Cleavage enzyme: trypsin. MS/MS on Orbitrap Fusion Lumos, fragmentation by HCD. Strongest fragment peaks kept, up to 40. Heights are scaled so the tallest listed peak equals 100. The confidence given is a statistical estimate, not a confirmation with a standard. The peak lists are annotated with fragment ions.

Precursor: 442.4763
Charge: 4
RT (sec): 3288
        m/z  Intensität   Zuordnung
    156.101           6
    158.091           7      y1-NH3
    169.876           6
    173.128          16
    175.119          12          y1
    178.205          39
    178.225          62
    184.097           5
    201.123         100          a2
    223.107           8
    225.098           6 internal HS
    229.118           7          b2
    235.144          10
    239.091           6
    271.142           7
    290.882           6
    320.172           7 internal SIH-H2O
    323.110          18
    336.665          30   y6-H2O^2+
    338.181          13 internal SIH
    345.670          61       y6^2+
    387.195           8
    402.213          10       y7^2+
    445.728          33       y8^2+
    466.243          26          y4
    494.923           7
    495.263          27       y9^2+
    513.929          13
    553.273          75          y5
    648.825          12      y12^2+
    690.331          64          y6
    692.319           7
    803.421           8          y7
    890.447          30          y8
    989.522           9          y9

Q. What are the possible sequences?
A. DIK[GG]GSYVSIHSSGFR
Conf.: high